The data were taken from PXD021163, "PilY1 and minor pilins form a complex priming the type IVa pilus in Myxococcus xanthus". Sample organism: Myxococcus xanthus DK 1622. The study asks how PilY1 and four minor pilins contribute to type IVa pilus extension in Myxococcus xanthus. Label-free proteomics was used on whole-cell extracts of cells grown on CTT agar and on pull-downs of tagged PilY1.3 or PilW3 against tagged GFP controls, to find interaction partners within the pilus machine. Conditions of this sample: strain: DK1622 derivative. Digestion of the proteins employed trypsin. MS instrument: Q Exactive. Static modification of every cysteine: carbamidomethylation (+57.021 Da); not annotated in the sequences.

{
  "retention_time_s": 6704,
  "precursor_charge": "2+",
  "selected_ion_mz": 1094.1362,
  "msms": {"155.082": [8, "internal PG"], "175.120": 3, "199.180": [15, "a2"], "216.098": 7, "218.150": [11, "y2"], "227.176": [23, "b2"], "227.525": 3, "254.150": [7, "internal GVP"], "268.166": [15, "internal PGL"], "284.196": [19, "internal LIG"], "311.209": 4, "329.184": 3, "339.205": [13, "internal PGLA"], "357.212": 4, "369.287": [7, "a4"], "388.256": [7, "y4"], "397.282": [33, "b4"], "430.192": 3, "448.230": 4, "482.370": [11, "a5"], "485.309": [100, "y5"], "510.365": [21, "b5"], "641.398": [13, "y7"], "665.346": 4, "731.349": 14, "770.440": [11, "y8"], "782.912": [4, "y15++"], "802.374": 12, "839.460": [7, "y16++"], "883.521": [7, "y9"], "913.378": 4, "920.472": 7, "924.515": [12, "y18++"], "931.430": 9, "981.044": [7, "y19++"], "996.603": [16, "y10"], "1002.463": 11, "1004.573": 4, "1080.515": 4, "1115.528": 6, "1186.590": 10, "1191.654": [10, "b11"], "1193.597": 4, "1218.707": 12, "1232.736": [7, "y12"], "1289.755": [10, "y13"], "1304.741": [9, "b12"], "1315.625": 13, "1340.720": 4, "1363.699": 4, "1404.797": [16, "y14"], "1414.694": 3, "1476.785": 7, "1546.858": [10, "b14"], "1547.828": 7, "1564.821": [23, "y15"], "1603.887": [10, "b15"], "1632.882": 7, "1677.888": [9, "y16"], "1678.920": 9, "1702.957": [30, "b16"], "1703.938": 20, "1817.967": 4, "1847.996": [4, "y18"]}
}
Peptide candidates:
- ILIGLLCN[Deamidated]GHVLLEGVPGLAK, near certain, 99%
Mods: deamidation on N8
Error: +3.7 ppm
Intensity explained: 70%
Backbone bonds with an ion: 16 of 20
Species: Myxococcus xanthus
Precursor neutral mass: 2186.258 Da
Residues the ladder does not order: H10-V11, G18-L19, A20-K21